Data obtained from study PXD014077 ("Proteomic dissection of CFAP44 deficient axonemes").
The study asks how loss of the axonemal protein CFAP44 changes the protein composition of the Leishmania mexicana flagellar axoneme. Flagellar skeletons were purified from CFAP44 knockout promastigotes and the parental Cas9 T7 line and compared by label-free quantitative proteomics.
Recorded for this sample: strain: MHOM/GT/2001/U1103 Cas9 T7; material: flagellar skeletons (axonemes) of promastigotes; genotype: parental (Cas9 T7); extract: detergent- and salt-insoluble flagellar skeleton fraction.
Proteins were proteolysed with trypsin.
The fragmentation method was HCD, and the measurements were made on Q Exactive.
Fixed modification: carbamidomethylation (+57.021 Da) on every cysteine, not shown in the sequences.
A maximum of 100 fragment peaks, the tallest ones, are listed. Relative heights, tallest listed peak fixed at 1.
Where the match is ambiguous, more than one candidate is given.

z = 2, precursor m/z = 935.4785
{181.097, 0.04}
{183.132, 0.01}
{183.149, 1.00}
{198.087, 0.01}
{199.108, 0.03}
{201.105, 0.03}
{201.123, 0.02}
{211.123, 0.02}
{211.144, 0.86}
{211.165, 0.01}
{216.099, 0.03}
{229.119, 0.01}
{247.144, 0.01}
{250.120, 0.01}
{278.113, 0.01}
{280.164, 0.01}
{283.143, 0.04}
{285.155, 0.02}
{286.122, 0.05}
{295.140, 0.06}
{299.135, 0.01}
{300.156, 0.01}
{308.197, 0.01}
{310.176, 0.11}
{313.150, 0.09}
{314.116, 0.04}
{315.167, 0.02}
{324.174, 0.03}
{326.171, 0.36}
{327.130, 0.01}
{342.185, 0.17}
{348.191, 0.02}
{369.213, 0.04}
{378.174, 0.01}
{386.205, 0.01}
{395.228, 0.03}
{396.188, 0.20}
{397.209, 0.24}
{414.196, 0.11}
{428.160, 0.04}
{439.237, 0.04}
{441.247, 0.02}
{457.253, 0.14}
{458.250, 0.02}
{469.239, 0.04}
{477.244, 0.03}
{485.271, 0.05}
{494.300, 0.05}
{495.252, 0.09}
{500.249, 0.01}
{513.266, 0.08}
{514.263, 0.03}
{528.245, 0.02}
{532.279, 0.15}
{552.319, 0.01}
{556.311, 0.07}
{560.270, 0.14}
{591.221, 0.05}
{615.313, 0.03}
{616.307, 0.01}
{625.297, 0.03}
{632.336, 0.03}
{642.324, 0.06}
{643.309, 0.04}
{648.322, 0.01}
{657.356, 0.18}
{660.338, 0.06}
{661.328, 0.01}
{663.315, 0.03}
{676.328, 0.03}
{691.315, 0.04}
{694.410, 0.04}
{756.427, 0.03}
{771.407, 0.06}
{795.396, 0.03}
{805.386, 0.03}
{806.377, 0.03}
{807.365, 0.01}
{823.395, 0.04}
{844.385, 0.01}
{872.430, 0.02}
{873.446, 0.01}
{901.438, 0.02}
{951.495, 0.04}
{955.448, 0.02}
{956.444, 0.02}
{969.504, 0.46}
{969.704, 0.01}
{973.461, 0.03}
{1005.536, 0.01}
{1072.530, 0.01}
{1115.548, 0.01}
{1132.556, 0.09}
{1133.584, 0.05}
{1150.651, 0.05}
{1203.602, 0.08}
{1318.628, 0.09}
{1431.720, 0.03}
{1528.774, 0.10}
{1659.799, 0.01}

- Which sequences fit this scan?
  PIMPLDAYPTNTVFYK [99%]

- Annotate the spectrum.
  183.149 (a2); 211.144 (b2); 969.504 (y8); 326.171 (int PLD); 397.209 (int PLDA); 657.356 (y5); 342.185 (b3); 560.270 (int PLDAY); 414.196 (int PTNT); 310.176 (y2); 1528.774 (y13); 1132.556 (y9); 313.150 (int PTN); 1318.628 (y11); 1203.602 (y10); 513.266 (int PTNTV); 556.311 (y4); 660.338 (int PTNTVF); 295.140 (int PTN-H2O); 771.407 (y6); 181.097 (int PT-H2O); 439.237 (b4); 951.495 (y8-H2O); 324.174 (b3-H2O); 199.108 (int PT); 1431.720 (y12); 216.099 (int TN); 901.438 (b8); 201.123 (int TV); 348.191 (int TVF); 315.167 (int NTV); 247.144 (int VF); 1659.799 (y14); 198.087 (int TN-H2O); 229.119 (int LD); 300.156 (int LDA); 552.319 (b5); 1115.548 (y9-NH3)

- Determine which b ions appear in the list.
  b2, b3, b4, b5 and b8.

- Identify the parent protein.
  Flagellar attachment zone protein 1 conserved domain-containing protein (LMXM_26_1960, E9AYH6), residues 351 to 366.

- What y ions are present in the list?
  y2, y4, y5, y6, y8, y9, y10, y11, y12, y13 and y14.

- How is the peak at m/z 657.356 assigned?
  Identity of m/z 657.356: y5 - the last 5 residues (TVFYK), charge 1+.